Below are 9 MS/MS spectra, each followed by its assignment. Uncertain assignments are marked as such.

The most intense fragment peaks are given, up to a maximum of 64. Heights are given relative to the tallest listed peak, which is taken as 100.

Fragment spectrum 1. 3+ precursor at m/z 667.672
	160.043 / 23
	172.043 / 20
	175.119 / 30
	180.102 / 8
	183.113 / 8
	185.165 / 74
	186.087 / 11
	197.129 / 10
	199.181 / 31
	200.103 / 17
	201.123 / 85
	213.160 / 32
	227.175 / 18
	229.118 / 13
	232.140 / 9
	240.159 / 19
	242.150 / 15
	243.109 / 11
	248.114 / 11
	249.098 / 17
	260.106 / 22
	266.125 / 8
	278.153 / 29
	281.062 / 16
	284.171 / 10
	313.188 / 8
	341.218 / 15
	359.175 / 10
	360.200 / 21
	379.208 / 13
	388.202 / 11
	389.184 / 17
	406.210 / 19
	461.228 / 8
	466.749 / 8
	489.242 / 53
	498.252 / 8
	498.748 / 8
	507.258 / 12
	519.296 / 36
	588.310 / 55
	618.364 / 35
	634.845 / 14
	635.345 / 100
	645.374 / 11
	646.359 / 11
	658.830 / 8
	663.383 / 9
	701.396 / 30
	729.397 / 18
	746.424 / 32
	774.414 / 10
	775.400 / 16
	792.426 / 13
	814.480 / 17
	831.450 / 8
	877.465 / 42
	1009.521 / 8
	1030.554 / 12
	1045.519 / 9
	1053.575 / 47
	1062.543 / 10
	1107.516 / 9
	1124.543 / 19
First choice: [+27.9949]-KQHLKEM[+15.9949]GQMQVLQMK
ID confidence: about even
Lower-ranked matches: KQHLK[+27.9949]EM[+15.9949]GQMQVLQMK [about even]
Positional isomers that this scan does not fully resolve.
Measured neutral mass: 1999.994 Da
Fragment assignments for the leading candidate:
278.15: y2
406.21: y3
519.30: y4
618.36: y5
746.42: y6
877.47: y7
1062.54: y9
663.38: b5
792.43: b6
498.75: b8++
1124.54: b9
389.18: y3-NH3
729.40: y6-NH3
1045.52: y9-NH3
645.37: b5-H2O
646.36: b5-NH3
774.41: b6-H2O
775.40: b6-NH3
388.20: b6-NH3++
461.23: b7-H2O++
1107.52: b9-NH3
341.22: internal QVL
359.18: internal MQV
379.21: internal QHL

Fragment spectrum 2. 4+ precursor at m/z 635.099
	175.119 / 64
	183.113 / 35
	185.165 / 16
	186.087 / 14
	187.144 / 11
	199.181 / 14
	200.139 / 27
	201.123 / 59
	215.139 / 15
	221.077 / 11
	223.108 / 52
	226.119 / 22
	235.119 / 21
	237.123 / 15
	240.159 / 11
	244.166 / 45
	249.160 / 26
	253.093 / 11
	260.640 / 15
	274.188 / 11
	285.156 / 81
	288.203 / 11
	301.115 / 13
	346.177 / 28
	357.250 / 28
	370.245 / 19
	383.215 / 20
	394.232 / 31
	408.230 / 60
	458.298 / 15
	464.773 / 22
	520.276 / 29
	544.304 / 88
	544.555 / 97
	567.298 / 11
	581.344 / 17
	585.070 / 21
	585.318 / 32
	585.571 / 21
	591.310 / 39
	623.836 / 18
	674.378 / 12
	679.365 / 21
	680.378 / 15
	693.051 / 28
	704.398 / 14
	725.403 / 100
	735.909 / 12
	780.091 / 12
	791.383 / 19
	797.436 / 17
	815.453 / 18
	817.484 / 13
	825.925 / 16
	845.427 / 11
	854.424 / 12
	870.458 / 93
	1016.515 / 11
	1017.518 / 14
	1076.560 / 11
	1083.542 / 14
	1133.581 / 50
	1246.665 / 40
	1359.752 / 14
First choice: VTYPGAGK[+57.0215]LPHIIGGSDLIAHHAR
ID confidence: more likely than not
Measured neutral mass: 2536.367 Da
Fragment assignments:
175.12: y1
383.22: y3
520.28: y4
260.64: y4++
591.31: y5
704.40: y6
817.48: y7
1076.56: y10
1133.58: y11
567.30: y11++
1246.67: y12
623.84: y12++
1359.75: y13
680.38: y13++
797.44: y15++
693.05: y20+++
725.40: y21+++
544.30: y21++++
585.07: y22++++
201.12: b2
183.11: b2-H2O
346.18: b3-H2O
186.09: internal GAG
226.12: internal PGA
581.34: internal PGAGK[+57.0215]L
544.56: y21++++ 13C
585.32: y22++++ 13C
585.57: y22++++ 13C2

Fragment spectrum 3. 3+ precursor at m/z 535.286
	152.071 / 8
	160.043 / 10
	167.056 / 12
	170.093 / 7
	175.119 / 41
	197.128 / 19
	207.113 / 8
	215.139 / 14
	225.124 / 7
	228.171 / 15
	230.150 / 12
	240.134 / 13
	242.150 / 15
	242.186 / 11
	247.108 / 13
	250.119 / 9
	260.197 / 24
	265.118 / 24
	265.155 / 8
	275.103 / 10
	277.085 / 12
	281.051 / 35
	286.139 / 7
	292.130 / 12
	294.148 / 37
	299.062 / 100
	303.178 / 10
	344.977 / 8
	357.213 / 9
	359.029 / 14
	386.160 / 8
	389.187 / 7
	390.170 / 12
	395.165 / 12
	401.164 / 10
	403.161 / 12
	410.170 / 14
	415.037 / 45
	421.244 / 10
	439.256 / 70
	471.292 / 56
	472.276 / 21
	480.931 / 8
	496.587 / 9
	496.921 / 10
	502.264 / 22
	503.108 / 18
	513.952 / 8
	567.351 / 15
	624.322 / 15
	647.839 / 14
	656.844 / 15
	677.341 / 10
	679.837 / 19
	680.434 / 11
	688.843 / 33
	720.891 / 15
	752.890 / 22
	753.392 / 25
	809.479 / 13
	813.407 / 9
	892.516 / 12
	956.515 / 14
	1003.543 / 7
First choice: VKEYQM[+31.9898]ELKYLK
ID confidence: about even
Measured neutral mass: 1602.836 Da
Fragment assignments:
260.20: y2
956.52: y7
624.32: y9++
688.84: y10++
752.89: y11++
228.17: b2
357.21: b3
242.19: y2-H2O
679.84: y10-H2O++
502.26: b4-H2O
753.39: y11++ 13C

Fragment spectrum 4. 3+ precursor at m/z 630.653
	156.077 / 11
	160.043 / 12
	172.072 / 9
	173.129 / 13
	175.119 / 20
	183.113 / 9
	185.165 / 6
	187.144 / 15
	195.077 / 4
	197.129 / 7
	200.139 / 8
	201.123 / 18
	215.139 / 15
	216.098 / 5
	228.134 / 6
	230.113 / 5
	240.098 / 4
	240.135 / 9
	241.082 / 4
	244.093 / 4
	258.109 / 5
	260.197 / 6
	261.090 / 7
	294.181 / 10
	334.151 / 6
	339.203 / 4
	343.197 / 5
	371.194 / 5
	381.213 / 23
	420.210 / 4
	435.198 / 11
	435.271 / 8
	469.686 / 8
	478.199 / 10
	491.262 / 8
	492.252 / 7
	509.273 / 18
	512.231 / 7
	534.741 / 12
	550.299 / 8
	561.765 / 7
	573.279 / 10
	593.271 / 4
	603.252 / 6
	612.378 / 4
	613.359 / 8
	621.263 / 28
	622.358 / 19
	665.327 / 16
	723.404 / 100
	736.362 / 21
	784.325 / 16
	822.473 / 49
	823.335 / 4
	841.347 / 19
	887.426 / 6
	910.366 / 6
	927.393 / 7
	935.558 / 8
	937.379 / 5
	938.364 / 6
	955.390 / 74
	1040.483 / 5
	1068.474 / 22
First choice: VD[-18.0106]HTGEYGNLVTIQSFK
ID confidence: more likely than not
Lower-ranked matches: VDHT[-18.0106]GEYGNLVTIQSFK [less likely]; VDHTGE[-18.0106]YGNLVTIQSFK [less likely]
Positional isomers that this scan does not fully resolve.
Protein's organism: Homo sapiens; Measured neutral mass: 1888.937 Da
Fragment assignments for the leading candidate:
294.18: y2
381.21: y3
509.27: y4
622.36: y5
723.40: y6
822.47: y7
935.56: y8
334.15: b3
435.20: b4
621.26: b6
784.33: b7
841.35: b8
955.39: b9
478.20: b9++
1068.47: b10
534.74: b10++
491.26: y4-H2O
887.43: y16-NH3++
603.25: b6-H2O
823.34: b8-H2O
937.38: b9-H2O
938.36: b9-NH3
469.69: b9-NH3++
593.27: a6
927.39: a9
1040.48: a10
172.07: internal GN
173.13: internal VT-CO
183.11: internal VT-H2O
187.14: internal TI-CO
197.13: internal TI-H2O
200.14: internal NL-CO
201.12: internal VT
215.14: internal TI
216.10: internal QS
228.13: internal NL
343.20: internal TIQ

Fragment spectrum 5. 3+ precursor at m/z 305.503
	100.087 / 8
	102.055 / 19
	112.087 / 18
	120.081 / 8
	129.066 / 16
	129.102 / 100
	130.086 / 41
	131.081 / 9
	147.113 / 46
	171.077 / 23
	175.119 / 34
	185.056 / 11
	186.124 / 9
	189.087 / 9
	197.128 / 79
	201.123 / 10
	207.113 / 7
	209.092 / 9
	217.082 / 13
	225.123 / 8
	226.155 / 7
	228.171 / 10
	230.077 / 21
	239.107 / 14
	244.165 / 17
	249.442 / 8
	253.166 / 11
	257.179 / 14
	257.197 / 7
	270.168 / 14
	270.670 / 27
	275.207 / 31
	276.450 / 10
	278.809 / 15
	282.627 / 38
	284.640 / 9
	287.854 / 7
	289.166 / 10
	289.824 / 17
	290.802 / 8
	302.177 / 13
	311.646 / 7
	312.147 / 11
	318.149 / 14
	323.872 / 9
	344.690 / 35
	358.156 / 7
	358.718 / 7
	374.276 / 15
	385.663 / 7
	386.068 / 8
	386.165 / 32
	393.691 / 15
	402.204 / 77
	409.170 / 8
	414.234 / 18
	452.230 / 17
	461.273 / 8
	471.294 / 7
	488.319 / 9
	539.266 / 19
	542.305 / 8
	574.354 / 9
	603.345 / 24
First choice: SE[-18.0106]IDNVKK
ID confidence: more likely than not
Lower-ranked matches: S[-18.0106]EIDNVKK [less likely]
Positional isomers that this scan does not fully resolve.
Protein's organism: Homo sapiens; Measured neutral mass: 913.487 Da
Fragment assignments for the leading candidate:
147.11: y1
275.21: y2
374.28: y3
488.32: y4
603.35: y5
302.18: y5++
358.72: y6++
414.23: y7++
129.10: y1-H2O
130.09: y1-NH3
257.20: y2-H2O
471.29: y4-NH3
409.17: b4-H2O
171.08: a2

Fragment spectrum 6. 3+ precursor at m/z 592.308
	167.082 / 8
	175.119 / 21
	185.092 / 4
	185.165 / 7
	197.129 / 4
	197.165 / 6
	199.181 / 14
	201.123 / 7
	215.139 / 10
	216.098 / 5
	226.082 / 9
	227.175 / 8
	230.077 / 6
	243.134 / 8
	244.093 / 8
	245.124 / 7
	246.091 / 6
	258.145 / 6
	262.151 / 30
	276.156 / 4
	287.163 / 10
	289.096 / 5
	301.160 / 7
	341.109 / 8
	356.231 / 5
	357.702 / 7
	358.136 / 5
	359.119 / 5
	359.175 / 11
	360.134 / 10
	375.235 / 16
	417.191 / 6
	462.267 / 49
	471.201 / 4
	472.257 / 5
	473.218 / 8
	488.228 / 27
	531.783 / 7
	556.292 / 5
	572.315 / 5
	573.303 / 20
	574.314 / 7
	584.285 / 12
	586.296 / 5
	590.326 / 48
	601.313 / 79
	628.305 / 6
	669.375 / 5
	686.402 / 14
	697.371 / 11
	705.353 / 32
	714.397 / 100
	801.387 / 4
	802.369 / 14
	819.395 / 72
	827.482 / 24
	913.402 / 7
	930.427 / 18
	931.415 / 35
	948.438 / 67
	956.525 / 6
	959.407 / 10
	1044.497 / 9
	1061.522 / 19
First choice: KNC[+71.0371]AILIENDQSISR
ID confidence: more likely than not
Measured neutral mass: 1773.902 Da
Fragment assignments:
175.12: y1
262.15: y2
375.24: y3
462.27: y4
590.33: y5
705.35: y6
819.40: y7
948.44: y8
1061.52: y9
417.19: b3
488.23: b4
601.31: b5
301.16: b5++
714.40: b6
357.70: b6++
827.48: b7
956.53: b8
245.12: y2-NH3
572.32: y5-H2O
573.30: y5-NH3
801.39: y7-H2O
802.37: y7-NH3
930.43: y8-H2O
931.42: y8-NH3
1044.50: y9-NH3
471.20: b4-NH3
584.29: b5-NH3
697.37: b6-NH3
686.40: a6
199.18: internal IL-CO
201.12: internal SI
215.14: internal IE-CO
216.10: internal QS
226.08: internal EN-H2O
227.18: internal IL
230.08: internal ND
243.13: internal IE
244.09: internal EN
246.09: internal C[+71.0371]A
289.10: internal NC[+71.0371]
341.11: internal END-H2O
358.14: internal NDQ
359.12: internal END
359.18: internal C[+71.0371]AI
360.13: internal NC[+71.0371]A
472.26: internal C[+71.0371]AIL
473.22: internal NC[+71.0371]AI

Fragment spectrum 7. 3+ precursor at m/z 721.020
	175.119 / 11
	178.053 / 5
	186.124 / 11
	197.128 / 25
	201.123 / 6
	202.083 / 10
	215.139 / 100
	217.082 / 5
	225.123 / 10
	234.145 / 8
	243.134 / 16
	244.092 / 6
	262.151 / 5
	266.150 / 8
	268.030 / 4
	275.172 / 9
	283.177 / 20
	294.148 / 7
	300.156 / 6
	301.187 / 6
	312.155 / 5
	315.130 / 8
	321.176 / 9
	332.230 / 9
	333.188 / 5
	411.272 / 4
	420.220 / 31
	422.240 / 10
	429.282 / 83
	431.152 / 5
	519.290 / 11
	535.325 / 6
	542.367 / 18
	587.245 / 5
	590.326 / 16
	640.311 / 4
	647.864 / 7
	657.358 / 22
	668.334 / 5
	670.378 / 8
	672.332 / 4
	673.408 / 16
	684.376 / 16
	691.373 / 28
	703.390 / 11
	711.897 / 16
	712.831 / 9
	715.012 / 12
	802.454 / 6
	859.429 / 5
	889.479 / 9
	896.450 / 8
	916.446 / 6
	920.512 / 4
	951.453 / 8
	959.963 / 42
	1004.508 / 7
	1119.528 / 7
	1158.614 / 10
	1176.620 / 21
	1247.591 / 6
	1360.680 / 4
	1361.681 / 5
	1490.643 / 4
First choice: EISNNDKLQDDSEMLPK[+57.0215]K
ID confidence: about even
Lower-ranked matches: EISNNDKLQDDSEMLPKK[+57.0215] [less likely]
Positional isomers that this scan does not fully resolve.
Measured neutral mass: 2160.038 Da
Fragment assignments for the leading candidate:
332.23: y2
429.28: y3
542.37: y4
673.41: y5
802.45: y6
889.48: y7
1004.51: y8
1119.53: y9
1247.59: y10
1360.68: y11
859.43: y14++
916.45: y15++
959.96: y16++
640.31: y16+++
243.13: b2
411.27: y3-H2O
672.33: y11-NH3++
951.45: y16-NH3++
225.12: b2-H2O
312.16: b3-H2O
896.45: b8-H2O
215.14: a2
715.01: p-H2O+++
201.12: internal IS
202.08: internal SN
217.08: internal SE
244.09: internal QD
283.18: internal PK[+57.0215]
431.15: internal SNND
1361.68: y11 13C

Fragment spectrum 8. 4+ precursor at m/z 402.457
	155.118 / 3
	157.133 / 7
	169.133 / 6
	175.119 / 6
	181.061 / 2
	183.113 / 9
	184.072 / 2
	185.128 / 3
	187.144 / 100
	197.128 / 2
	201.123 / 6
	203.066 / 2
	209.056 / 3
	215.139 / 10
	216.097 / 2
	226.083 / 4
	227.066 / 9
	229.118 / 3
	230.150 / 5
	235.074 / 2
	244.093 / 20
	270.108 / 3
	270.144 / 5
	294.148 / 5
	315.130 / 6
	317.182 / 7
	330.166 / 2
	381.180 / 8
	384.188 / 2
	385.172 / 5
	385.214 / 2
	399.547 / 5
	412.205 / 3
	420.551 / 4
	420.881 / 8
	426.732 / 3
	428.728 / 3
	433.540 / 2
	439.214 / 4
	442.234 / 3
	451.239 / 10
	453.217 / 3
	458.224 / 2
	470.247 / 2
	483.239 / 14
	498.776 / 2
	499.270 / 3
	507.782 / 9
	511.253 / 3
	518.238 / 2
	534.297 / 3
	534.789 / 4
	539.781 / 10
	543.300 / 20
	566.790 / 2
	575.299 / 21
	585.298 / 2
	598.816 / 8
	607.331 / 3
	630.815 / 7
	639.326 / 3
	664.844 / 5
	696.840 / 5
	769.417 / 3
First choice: TLDQAIMK[+57.0215]FHSMK
ID confidence: less likely
Lower-ranked matches: TLDQAIMKFH[+57.0215]SMK [less likely]; TLDQAIMKFHSM[+57.0215]K [less likely]; TLDQAIM[+57.0215]KFHSMK [less likely]
Positional isomers that this scan does not fully resolve.
Measured neutral mass: 1605.799 Da
Fragment assignments for the leading candidate:
483.24: y7++
539.78: y8++
575.30: y9++
639.33: y10++
696.84: y11++
215.14: b2
330.17: b3
458.22: b4
566.79: y9-NH3++
630.82: y10-NH3++
197.13: b2-H2O
511.25: b5-H2O
187.14: a2
157.13: internal AI-CO
185.13: internal AI
201.12: internal LD-CO
216.10: internal DQ-CO
229.12: internal LD
244.09: internal DQ
315.13: internal DQA
470.25: internal K[+57.0215]FH

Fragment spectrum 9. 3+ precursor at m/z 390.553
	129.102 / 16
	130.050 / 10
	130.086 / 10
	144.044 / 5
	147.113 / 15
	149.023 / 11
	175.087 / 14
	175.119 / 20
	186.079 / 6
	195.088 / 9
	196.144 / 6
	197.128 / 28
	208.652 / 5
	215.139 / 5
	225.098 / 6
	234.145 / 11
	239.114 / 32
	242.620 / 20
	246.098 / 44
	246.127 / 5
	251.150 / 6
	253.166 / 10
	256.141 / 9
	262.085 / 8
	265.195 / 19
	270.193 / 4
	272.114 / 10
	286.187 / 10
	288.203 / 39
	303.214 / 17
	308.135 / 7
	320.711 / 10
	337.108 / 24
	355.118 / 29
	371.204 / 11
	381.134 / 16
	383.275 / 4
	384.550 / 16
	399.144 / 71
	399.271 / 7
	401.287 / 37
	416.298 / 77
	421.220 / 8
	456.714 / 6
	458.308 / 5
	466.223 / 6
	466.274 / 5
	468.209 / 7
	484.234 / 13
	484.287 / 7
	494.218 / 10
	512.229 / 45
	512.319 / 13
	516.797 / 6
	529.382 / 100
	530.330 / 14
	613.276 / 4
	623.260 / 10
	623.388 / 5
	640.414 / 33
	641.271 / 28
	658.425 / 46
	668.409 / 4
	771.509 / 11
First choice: HTC[+57.0215]LELLRK
ID confidence: almost certain
Chemical formula: C50H88N16O14S; Share of listed intensity explained: 60%; Protein's organism: Homo sapiens; Measured neutral mass: 1168.637 Da; Termini: one end was not made by the enzyme; Order not fixed by the main ion series: none
Fragment assignments:
147.11: y1
303.21: y2
416.30: y3
208.65: y3++
529.38: y4
265.20: y4++
658.43: y5
771.51: y6
466.27: y7++
516.80: y8++
239.11: b2
399.14: b3
512.23: b4
641.27: b5
129.10: y1-H2O
130.09: y1-NH3
286.19: y2-NH3
399.27: y3-NH3
640.41: y5-H2O
320.71: y5-H2O++
381.13: b3-H2O
494.22: b4-H2O
623.26: b5-H2O
484.23: a4
613.28: a5
384.55: p-H2O+++
262.09: internal TC[+57.0215]
270.19: internal LR
383.28: internal LLR
512.32: internal ELLR

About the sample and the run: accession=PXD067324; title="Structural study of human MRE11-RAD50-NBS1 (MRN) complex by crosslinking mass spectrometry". organism=Homo sapiens. Crosslinking mass spectrometry of purified recombinant human MRE11-RAD50-NBS1 (MRN) complex bound to DNA in the presence of ATM, to support cryo-EM structural models of DNA end sensing. One crosslinked gel sample was injected twice with two stepped collision energy settings. MRN (Expi293F) with 80 bp dsDNA, ATP and ATM crosslinked with BS3, SDS-PAGE, in-gel trypsin digestion, C18 StageTips; EASY-nLC 1200 55 cm C18 column, Orbitrap Exploris 480 DDA top10, stepped HCD; xiSEARCH crosslink search. Protein digestion was performed with trypsin. The data come from Orbitrap Exploris 480. Processing: isotope clusters collapsed and converted to charge 1; other peaks left as measured.